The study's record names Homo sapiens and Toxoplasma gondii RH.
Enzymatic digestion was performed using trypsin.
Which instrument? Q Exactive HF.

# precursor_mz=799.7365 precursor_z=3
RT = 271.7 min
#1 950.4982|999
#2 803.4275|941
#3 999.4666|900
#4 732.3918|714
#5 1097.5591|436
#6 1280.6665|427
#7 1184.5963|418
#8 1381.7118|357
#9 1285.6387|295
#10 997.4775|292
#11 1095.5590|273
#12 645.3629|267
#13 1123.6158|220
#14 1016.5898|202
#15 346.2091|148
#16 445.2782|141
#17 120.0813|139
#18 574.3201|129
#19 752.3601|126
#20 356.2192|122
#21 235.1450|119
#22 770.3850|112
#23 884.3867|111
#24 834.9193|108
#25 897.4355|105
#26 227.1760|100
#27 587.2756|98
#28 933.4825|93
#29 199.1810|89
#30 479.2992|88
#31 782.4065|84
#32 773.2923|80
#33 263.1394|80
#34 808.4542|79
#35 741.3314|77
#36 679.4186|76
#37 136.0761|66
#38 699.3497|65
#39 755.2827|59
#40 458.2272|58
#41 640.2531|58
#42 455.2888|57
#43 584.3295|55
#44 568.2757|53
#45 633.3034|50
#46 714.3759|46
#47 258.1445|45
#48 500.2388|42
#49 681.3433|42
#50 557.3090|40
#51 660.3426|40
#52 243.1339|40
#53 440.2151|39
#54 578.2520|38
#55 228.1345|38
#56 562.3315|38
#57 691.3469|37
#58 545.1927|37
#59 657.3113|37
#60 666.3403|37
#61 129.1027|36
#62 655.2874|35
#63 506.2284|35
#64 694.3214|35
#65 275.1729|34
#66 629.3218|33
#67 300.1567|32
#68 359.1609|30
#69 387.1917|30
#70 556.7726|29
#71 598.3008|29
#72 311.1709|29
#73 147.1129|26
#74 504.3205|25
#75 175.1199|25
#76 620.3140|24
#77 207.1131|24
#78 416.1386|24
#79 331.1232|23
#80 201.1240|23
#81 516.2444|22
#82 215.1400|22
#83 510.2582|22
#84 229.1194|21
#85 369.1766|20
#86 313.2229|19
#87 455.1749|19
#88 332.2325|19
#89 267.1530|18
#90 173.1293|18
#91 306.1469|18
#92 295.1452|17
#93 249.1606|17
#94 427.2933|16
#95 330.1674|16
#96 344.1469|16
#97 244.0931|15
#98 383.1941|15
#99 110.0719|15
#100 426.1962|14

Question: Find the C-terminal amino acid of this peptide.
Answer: That is lysine (K).

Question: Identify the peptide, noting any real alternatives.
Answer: LLEVEDANDLTSFFASAEVAQK
Assignment confidence: confident
Lower-ranked matches: none

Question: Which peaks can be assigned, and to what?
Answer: imm(F) = 120.0813, y_1-H2O = 129.1027, y_1 = 147.1129, a_2 = 199.1810, internal EV-CO = 201.1240, internal LT = 215.1400, b_2 = 227.1760, internal EV = 229.1194, internal LE = 243.1339, y_2-NH3 = 258.1445, y_2 = 275.1729, internal FF = 295.1452, internal AEV = 300.1567, internal FAS = 306.1469, internal DLT = 330.1674, internal VED = 344.1469, y_3 = 346.2091, b_3 = 356.2192, a_4 = 427.2933, y_4 = 445.2782, b_4 = 455.2888, y_5 = 574.3201, b_5 = 584.3295, y_6 = 645.3629, b_6-H2O = 681.3433, b_6 = 699.3497, y_7-H2O = 714.3759, y_7 = 732.3918, y_8 = 803.4275, y_9 = 950.4982, b_9 = 999.4666, y_10 = 1097.5591, y_11 = 1184.5963, y_12 = 1285.6387, y_13-NH3 = 1381.7118

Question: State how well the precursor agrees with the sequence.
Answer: Theoretical m/z = 799.7322, thus error = +5.4 ppm.

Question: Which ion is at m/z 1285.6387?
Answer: The peak at m/z 1285.6387 is the ion y_12, which here means the last 12 residues (TSFFASAEVAQK), charge 1+.

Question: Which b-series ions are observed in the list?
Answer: b2, b3, b4, b5, b6 and b9.